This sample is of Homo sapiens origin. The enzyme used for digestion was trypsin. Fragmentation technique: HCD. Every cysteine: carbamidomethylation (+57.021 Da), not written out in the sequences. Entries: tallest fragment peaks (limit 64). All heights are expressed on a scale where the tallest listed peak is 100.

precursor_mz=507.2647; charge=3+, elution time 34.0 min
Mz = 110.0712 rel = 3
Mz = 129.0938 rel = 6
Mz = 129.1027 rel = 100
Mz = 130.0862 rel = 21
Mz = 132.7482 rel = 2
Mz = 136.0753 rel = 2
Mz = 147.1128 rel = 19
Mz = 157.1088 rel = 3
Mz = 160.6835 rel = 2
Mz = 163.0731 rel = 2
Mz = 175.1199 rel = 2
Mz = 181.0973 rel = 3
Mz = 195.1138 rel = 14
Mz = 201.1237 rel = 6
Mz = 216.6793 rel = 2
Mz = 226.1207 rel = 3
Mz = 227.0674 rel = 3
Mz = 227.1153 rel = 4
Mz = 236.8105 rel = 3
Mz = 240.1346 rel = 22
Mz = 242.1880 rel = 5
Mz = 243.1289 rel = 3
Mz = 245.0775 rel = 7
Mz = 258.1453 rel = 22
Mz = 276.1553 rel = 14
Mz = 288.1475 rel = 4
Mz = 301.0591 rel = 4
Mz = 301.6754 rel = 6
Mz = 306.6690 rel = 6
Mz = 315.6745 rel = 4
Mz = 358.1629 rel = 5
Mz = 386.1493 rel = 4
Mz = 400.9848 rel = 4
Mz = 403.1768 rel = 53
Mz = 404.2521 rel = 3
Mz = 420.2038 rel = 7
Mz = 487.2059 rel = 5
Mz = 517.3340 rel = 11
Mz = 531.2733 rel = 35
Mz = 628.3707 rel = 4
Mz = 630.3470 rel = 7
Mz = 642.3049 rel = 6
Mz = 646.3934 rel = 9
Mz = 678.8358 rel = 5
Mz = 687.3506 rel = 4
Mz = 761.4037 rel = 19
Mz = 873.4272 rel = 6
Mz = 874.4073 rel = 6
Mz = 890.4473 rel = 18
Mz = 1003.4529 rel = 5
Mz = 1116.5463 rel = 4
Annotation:
mz,ion
129.1027,y1-H2O
403.1768,b3
531.2733,b4
258.1453,y2-H2O
130.0862,y1-NH3
761.4037,y6
147.1128,y1
890.4473,y7
276.1553,y2
517.3340,y4
245.0775,int(ED)
630.3470,b5
306.6690,b5-H2O^2
874.4073,b7
873.4272,y7-NH3
1003.4529,b8
358.1629,int(DEL)
242.1880,int(LK)
487.2059,int(EDEL)
678.8358,b11-NH3^2
288.1475,b2
628.3707,y5-H2O
1116.5463,b9
315.6745,b5^2
386.1493,b3-NH3
687.3506,b11^2
404.2521,y3
227.0674,int(ED-H2O)
Best match: RMDKVEDELKEK (99%)
Modified residues: none
Formula: C63H110N18O23S
Calculated monoisotopic mass: 1518.7712 Da
Share of listed intensity explained: 78%
Bonds covered: 10 of 11
Source protein: Structural maintenance of chromosomes protein 1A (SMC1A, Q14683)
Organism: Homo sapiens
Measured neutral mass: 1518.772 Da
Order taken from the database: R1-M2